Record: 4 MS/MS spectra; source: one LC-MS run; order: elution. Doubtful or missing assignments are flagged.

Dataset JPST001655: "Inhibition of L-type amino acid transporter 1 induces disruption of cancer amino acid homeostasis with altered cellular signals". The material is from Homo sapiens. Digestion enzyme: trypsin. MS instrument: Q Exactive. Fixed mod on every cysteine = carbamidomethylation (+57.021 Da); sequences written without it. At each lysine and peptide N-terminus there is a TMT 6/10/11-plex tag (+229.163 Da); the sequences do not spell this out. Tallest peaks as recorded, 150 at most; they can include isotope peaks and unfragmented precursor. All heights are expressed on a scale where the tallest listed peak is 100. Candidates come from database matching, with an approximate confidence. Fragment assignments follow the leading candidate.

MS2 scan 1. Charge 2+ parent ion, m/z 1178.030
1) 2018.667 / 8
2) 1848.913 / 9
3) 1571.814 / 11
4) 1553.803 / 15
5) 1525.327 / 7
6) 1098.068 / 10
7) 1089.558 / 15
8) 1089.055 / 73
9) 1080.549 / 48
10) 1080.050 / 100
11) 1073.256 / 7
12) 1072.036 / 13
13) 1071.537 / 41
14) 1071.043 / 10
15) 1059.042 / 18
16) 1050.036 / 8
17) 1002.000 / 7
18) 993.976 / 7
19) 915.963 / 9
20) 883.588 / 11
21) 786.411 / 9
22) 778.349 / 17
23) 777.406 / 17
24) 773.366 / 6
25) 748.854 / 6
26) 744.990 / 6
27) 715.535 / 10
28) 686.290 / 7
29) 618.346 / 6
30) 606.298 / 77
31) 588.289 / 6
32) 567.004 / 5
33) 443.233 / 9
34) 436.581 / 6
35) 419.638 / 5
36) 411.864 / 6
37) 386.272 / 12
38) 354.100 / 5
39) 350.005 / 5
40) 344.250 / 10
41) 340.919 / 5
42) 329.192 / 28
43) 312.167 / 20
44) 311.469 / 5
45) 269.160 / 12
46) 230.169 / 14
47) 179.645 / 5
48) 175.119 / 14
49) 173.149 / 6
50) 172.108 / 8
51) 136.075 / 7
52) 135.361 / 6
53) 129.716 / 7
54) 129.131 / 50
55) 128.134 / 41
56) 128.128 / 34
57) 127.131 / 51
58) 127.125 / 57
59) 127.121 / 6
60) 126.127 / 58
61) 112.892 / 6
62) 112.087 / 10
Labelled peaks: 175.12: y1, 329.19: y3, 443.23: y4, 606.30: y5, 778.35: y7, 386.27: b1, 312.17: y3-NH3, 883.59: b4-H3PO4, 715.54: a2, 112.09: imm R-NH3, 136.08: imm Y, 230.17: tag ion, 126.13: reporter ion, 127.12: reporter ion, 127.13: reporter ion, 127.13: reporter ion, 128.13: reporter ion, 128.13: reporter ion, 129.13: reporter ion
Best hit: RKAS[+79.9663]GS[+79.9663]ENEGDYNPGR - good, 90%

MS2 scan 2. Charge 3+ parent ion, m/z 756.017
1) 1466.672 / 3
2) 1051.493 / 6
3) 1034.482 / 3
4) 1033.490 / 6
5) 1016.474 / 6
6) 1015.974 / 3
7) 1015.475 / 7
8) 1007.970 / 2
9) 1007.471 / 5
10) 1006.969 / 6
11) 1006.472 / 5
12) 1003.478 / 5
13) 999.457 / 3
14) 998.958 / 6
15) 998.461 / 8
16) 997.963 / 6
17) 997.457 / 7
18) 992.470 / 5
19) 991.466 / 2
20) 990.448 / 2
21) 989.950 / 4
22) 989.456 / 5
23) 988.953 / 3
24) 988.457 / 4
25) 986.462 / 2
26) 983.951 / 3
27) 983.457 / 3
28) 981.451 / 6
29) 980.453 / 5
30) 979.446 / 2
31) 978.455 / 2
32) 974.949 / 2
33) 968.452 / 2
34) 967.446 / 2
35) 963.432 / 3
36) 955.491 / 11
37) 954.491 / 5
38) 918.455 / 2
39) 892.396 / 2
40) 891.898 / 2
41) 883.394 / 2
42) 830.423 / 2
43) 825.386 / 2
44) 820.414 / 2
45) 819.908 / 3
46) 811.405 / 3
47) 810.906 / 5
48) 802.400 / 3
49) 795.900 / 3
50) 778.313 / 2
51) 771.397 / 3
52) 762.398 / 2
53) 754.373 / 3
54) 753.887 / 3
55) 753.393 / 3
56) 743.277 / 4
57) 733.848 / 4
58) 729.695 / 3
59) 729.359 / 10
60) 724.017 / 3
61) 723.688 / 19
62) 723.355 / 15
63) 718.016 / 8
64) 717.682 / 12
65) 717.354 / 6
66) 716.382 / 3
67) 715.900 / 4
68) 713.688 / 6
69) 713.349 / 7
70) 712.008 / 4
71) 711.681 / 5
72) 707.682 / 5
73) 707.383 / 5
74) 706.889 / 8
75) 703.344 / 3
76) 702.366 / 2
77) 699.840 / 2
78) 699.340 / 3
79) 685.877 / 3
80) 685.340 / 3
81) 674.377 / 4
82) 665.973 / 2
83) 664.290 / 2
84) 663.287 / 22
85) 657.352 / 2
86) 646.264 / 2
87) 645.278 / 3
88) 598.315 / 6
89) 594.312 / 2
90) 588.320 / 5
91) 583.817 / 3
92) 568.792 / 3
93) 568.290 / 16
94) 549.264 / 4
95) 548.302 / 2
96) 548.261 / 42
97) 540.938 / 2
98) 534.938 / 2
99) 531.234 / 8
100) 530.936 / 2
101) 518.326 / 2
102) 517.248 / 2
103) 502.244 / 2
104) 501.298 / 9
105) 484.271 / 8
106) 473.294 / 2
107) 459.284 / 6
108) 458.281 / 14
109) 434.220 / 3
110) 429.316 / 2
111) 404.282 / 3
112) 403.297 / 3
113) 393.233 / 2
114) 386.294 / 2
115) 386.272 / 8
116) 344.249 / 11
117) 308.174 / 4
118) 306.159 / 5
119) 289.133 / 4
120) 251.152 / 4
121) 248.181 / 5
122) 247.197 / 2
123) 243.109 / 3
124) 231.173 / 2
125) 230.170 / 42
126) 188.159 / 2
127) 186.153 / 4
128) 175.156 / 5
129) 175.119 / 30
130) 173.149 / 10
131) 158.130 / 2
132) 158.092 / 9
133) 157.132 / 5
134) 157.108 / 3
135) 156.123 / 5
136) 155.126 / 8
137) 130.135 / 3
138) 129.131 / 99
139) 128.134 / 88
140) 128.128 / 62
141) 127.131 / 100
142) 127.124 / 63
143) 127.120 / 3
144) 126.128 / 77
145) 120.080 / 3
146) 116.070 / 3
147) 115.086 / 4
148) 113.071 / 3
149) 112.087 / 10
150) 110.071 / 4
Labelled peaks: 175.12: y1, 306.16: y2, 434.22: y3, 548.26: y4, 663.29: y5, 778.31: y6, 568.29: y7 2+, 699.34: y9 2+, 386.27: b1, 501.30: b2, 251.15: b2 2+, 308.17: b3 2+, 702.37: b4, 157.11: y1-H2O, 158.09: y1-NH3, 289.13: y2-NH3, 531.23: y4-NH3, 645.28: y5-H2O, 646.26: y5-NH3, 733.85: y10-H3PO4 2+, 891.90: y13-H3PO4 2+, 484.27: b2-NH3, 598.32: b3-NH3, 685.34: b4-NH3, 771.40: b5-H3PO4, 918.46: b6-H3PO4, 1033.49: b7-H3PO4, 517.25: b7-H3PO4 2+, 753.39: b9-H3PO4 2+, 810.91: b10-H3PO4 2+, 674.38: a4, 723.36: precursor-H3PO4 3+, 243.11: internal NQ, 473.29: internal DK, 588.32: internal DKD, 703.34: internal DKDD, 112.09: imm R-NH3, 120.08: imm F, 230.17: tag ion, 126.13: reporter ion, 127.12: reporter ion, 127.12: reporter ion, 127.13: reporter ion, 128.13: reporter ion, 128.13: reporter ion, 129.13: reporter ion, 130.14: reporter ion, 231.17: tag ion 13C, 549.26: y4 13C, 568.79: y7 2+ 13C, 664.29: y5 13C, 699.84: y9 2+ 13C, 723.69: precursor-H3PO4 3+ 13C, 724.02: precursor-H3PO4 3+ 13C2, 811.41: b10-H3PO4 2+ 13C, 892.40: y13-H3PO4 2+ 13C
Best hit: RDNSS[+79.9663]FDKDDNQMR - firm, 98%

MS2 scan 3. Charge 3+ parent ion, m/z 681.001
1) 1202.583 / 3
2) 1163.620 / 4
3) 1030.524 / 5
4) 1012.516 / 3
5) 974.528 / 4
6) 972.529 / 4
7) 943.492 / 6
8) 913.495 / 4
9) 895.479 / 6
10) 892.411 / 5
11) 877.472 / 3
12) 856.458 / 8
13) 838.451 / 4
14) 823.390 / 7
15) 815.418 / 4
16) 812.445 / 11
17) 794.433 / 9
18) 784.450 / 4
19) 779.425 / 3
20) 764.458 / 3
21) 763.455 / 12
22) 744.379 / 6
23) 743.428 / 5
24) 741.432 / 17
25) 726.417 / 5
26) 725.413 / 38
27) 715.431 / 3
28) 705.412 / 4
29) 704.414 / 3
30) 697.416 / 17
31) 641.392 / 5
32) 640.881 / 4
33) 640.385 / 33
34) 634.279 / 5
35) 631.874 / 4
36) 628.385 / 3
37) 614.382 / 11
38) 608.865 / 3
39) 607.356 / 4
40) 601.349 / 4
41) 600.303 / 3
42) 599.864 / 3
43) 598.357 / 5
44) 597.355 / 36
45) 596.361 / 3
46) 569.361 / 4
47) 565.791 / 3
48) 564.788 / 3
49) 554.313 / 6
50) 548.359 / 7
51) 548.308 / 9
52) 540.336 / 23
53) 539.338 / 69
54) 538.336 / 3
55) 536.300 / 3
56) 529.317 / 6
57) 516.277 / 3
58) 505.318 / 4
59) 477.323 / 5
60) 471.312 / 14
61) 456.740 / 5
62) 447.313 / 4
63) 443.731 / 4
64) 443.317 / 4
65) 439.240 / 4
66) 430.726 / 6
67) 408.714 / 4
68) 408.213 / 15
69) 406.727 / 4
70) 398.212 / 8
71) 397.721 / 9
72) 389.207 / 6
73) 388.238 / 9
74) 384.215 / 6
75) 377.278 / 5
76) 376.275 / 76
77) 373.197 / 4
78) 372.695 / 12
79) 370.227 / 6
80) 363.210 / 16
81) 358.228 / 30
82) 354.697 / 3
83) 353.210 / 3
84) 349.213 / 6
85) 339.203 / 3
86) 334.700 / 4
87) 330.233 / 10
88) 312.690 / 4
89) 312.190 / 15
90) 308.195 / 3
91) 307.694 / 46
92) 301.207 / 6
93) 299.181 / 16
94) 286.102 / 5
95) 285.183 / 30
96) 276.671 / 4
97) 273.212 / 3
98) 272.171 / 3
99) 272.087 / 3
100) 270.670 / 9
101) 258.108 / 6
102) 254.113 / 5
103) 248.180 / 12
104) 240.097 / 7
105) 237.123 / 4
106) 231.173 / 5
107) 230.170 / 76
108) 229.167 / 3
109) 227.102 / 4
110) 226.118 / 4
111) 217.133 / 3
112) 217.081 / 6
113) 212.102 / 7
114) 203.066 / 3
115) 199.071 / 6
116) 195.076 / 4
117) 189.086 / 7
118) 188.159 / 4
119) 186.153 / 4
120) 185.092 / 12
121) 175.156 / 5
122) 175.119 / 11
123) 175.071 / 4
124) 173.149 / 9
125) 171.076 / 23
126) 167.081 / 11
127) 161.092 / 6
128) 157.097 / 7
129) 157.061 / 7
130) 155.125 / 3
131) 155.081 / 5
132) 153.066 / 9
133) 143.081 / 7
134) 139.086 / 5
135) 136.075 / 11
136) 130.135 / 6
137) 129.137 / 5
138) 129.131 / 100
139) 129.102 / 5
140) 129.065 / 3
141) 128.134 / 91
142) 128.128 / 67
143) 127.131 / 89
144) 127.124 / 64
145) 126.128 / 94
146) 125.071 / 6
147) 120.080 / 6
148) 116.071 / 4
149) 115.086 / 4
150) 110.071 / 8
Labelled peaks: 376.28: y1, 539.34: y2, 640.39: y3, 741.43: y4, 856.46: y5, 943.49: y6, 1030.52: y7, 358.23: b1, 471.31: b2, 823.39: b5, 838.45: y5-H2O, 1012.52: y7-H2O, 597.36: b4-H3PO4, 725.41: b5-H3PO4, 812.45: b6-H3PO4, 892.41: b6-H2O, 913.50: b7-H3PO4, 1202.58: b10-H3PO4, 330.23: a1, 443.32: a2, 136.08: imm Y, 230.17: tag ion, 126.13: reporter ion, 127.12: reporter ion, 127.13: reporter ion, 128.13: reporter ion, 128.13: reporter ion, 129.13: reporter ion, 129.14: reporter ion, 130.14: reporter ion, 231.17: tag ion 13C, 377.28: y1 13C, 598.36: b4-H3PO4 13C, 641.39: y3 13C, 726.42: b5-H3PO4 13C
Best hit: QLS[+79.9663]GQSTSSDTTYK - firm, 99%

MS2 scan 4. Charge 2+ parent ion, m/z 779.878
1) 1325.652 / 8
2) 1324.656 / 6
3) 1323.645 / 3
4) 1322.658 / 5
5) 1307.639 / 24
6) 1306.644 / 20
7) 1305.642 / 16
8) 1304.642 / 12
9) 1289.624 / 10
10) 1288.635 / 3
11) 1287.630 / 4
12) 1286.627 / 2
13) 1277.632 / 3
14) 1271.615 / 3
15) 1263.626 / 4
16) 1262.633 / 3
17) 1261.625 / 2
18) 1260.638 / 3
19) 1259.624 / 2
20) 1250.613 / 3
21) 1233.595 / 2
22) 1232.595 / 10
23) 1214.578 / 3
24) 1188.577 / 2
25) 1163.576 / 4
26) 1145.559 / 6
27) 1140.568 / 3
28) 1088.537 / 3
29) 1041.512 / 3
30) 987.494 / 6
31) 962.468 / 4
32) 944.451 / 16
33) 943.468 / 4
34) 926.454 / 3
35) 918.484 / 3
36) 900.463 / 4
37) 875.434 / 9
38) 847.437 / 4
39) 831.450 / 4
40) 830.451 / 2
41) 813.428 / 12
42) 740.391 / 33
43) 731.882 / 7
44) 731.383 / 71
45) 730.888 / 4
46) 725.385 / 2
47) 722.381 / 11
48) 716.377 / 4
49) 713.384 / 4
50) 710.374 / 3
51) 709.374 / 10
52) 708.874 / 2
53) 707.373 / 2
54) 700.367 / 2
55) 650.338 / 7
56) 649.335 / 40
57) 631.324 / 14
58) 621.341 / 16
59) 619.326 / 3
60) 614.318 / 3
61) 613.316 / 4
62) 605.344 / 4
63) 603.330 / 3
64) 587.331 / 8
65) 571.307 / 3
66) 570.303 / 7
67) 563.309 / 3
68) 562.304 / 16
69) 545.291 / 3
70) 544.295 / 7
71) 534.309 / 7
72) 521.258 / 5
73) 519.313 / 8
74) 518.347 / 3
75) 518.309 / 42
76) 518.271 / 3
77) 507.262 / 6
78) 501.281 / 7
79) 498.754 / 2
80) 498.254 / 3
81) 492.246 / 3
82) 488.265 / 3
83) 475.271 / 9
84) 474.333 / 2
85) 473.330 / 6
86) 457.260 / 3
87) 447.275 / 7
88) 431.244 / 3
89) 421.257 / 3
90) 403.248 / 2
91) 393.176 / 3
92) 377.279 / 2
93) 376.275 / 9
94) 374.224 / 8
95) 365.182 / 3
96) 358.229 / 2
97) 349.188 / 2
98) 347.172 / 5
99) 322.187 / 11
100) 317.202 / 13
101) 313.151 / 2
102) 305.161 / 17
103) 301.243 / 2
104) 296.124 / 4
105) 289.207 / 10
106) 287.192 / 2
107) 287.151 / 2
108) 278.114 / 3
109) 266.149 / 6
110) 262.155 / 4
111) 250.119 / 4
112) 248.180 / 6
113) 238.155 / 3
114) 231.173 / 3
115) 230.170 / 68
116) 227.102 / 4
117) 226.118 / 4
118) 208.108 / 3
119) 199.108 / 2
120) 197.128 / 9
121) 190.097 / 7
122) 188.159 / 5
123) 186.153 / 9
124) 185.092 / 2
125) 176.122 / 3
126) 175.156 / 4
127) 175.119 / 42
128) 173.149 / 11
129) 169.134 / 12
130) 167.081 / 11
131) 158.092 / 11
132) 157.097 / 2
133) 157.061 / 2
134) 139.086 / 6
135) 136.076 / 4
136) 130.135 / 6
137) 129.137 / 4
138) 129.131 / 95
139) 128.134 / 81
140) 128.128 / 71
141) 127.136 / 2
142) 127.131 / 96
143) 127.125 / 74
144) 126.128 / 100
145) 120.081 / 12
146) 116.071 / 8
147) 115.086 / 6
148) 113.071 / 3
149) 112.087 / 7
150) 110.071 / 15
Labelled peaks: 175.12: y1, 322.19: y2, 421.26: y3, 518.31: y4, 317.20: b1, 374.22: b2, 475.27: b3, 562.30: b4, 649.34: b5, 158.09: y1-NH3, 305.16: y2-NH3, 403.25: y3-H2O, 501.28: y4-NH3, 587.33: y5-H3PO4, 457.26: b3-H2O, 544.30: b4-H2O, 631.32: b5-H2O, 943.47: b8-H3PO4, 289.21: a1, 447.28: a3, 534.31: a4, 621.34: a5, 730.89: precursor-H3PO4 2+, 313.15: internal SPQ, 112.09: imm R-NH3, 120.08: imm F, 230.17: tag ion, 126.13: reporter ion, 127.13: reporter ion, 127.13: reporter ion, 127.14: reporter ion, 128.13: reporter ion, 128.13: reporter ion, 129.13: reporter ion, 129.14: reporter ion, 130.14: reporter ion, 176.12: y1 13C, 231.17: tag ion 13C, 519.31: y4 13C, 563.31: b4 13C, 650.34: b5 13C
Best hit: SGTSSPQS[+79.9663]PVFR - tentative, 50%; alternatively SGTSS[+79.9663]PQSPVFR - tentative, 45%
These differ only in where the modification sits.